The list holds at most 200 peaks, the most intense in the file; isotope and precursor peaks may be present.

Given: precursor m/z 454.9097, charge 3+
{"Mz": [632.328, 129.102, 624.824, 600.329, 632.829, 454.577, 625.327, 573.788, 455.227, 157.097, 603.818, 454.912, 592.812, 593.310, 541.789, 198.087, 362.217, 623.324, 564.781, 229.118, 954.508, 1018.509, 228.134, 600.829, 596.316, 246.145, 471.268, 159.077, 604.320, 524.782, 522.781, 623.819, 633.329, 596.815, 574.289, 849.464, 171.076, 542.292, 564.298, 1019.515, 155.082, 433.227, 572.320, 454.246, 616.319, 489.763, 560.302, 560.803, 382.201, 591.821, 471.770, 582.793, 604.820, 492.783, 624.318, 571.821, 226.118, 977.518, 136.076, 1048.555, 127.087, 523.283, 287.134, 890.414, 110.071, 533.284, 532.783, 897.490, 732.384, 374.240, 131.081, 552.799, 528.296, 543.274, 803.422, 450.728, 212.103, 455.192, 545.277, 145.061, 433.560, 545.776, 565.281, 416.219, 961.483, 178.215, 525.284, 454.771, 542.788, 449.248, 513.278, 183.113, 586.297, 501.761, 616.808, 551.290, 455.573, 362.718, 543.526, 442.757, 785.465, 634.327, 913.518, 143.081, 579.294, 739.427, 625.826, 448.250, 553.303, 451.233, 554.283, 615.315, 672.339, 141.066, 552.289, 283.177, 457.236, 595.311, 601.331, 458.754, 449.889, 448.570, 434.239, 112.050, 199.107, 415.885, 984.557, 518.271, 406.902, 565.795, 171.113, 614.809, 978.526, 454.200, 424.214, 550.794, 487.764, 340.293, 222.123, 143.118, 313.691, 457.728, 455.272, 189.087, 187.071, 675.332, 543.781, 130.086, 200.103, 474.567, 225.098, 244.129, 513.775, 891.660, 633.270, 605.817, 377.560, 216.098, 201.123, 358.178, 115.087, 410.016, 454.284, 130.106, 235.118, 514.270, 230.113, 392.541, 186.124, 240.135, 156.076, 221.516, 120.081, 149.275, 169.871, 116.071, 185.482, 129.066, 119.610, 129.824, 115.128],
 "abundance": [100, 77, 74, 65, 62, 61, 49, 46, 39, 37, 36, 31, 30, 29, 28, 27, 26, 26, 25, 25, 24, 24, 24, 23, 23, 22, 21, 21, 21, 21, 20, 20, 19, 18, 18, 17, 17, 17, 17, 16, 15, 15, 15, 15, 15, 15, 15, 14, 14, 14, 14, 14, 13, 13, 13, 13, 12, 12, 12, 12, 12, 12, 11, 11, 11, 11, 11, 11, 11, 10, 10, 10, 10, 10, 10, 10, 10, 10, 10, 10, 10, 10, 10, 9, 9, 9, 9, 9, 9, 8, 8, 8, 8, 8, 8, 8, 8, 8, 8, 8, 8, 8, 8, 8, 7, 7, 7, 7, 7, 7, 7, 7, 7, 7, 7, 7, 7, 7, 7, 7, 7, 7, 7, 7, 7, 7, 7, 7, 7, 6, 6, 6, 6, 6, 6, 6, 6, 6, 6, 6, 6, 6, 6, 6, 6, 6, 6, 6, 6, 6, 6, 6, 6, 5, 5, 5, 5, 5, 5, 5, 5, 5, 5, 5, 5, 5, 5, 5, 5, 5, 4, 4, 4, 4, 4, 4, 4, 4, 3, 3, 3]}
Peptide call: VGSAAQTRAM[Oxidation]KQV, 99%
Chemical formula: C55H99N19O19S
Intensity explained: 36%
Bonds covered: 10 of 12
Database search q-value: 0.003
Ions assigned: 129.10 is a2; 130.11 is a2 isotope; 157.10 is b2; 198.09 is int GSA-H2O; 212.10 is int SAA-H2O; 216.10 is int GSA; 226.12 is b3-H2O; 228.13 is y2-H2O; 229.12 is y2-NH3; 230.11 is int SAA; 244.13 is b3; 246.15 is y2; 287.13 is int GSAA; 374.24 is y3; 454.91 is prec 3+; 492.78 is y9-CH4SO 2+; 524.78 is y9 2+; 525.28 is y9 2+ isotope; 551.29 is y10-H2O 2+; 560.30 is y10 2+; 560.80 is y10 2+ isotope; 571.82 is y11-CH4SO 2+; 572.32 is y11-CH4SO 2+ isotope; 600.33 is y12-CH4SO 2+; 600.83 is y12-CH4SO 2+ isotope; 601.33 is y12-CH4SO 2+ 2nd isotope; 603.82 is y11 2+; 604.32 is y11 2+ isotope; 604.82 is y11 2+ 2nd isotope; 614.81 is b12-NH3 2+; 615.32 is b7; 623.32 is b12 2+; 632.33 is y12 2+; 632.83 is y12 2+ isotope; 633.33 is y12 2+ 2nd isotope; 785.47 is y7-CH4SO; 849.46 is y7; 913.52 is y8-CH4SO; 977.52 is y8; 978.53 is y8 isotope; 984.56 is y9-CH4SO; 1048.56 is y9

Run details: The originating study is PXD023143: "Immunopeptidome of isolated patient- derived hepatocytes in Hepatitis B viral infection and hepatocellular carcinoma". The sample analysed here came from Homo sapiens. The sample: extract: HLA-I bound peptides (immunoprecipitation). Prep note: protease digestion skipped. Instrument: Orbitrap Fusion Lumos, HCD.